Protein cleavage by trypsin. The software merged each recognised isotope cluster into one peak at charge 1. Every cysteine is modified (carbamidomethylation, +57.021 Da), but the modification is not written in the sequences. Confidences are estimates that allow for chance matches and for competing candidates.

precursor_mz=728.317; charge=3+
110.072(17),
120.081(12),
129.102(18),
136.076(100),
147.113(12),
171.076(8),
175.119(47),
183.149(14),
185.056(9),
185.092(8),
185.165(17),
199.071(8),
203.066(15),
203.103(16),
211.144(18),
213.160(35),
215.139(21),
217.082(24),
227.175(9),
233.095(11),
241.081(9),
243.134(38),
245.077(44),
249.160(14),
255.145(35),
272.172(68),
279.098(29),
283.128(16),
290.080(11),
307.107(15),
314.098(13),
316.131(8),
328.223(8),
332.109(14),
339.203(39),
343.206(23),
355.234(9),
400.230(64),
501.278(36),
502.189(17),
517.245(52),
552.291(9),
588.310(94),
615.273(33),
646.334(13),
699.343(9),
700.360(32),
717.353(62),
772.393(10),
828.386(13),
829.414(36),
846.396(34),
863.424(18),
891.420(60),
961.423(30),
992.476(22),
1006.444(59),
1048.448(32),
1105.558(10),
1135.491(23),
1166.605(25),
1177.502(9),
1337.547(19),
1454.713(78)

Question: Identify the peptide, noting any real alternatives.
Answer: DDRDLLYDESDEESTGAPR
Match confidence: 99%

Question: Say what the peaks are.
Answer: 136.076 (Imm-Y), 588.310 (y6), 272.172 (y2), 400.230 (y4), 717.353 (y7), 891.420 (b7), 1006.444 (b8), 175.119 (y1), 245.077 (internal DE), 501.278 (y5), 255.145 (y2-NH3), 846.396 (y8), 615.273 (b5), 1048.448 (y10), 961.423 (y9), 279.098 (internal YD), 217.082 (internal ES), 1135.491 (b9), 343.206 (y3), 1337.547 (b11), 863.424 (a7), 502.189 (b4), 203.066 (a2), 332.109 (internal DES), 314.098 (internal DES-H2O), 828.386 (y8-H2O), 227.175 (internal LL), 1177.502 (y11), 699.343 (y7-H2O), 199.071 (internal ES-H2O)